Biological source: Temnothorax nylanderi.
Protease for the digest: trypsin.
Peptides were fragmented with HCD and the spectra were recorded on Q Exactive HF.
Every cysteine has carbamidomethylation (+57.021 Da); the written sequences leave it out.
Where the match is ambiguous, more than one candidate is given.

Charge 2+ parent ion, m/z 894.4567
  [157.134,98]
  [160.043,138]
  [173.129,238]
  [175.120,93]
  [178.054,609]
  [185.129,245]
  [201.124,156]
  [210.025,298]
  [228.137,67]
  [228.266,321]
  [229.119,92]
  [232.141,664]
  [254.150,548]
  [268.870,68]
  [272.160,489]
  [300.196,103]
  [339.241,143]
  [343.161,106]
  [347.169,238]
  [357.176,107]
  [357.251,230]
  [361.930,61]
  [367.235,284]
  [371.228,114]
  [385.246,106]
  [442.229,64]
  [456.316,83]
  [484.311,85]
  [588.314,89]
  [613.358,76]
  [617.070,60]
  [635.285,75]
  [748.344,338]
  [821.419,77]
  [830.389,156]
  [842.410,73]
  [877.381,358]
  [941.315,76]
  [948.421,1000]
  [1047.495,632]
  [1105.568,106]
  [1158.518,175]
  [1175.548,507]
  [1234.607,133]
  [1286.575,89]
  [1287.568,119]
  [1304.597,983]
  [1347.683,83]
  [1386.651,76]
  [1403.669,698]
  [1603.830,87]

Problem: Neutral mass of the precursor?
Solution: 1786.899 Da, found by subtracting 1.00728 from the m/z and multiplying the difference by 2.

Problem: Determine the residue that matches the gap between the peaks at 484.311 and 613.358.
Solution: Gap of 129.047 observed, consistent with residue mass 129.043 for glutamate (E).

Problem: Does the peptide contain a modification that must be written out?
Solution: No, nothing to report.

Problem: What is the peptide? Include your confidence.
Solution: LASIVEQVAECQIDGR
Confidence: 99%

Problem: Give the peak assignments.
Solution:
948.421 y8
1304.597 y11
1403.669 y12
232.141 y2
1047.495 y9
254.150 b3-H2O
1175.548 y10
272.160 b3
877.381 y7
748.344 y6
367.235 b4-H2O
185.129 b2
173.129 internal SI-CO
347.169 y3
357.251 a4
1158.518 y10-NH3
201.124 internal SI
1287.568 y11-NH3
371.228 internal ASIV
357.176 internal VEQ
385.246 b4
300.196 internal SIV
157.134 a2
175.120 y1
229.119 internal VE
1286.575 y11-H2O
588.314 y5
484.311 b5
456.316 a5
613.358 b6
1386.651 y12-NH3
228.137 internal QV

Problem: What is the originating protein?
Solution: Delta-1-pyrroline-5-carboxylate synthase (LOC112463194, A0A6J1QRS7, Temnothorax curvispinosus), residues 87 to 102; it is shared, with other genes numbering 1.

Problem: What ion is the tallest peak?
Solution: mz=948.421; ion=y8; description=the last 8 residues (AECQIDGR), charge 1+

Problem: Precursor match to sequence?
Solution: Calculated m/z 894.4515 implies an error of +5.9 ppm.

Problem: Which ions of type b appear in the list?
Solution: b2, b3, b4, b5 and b6.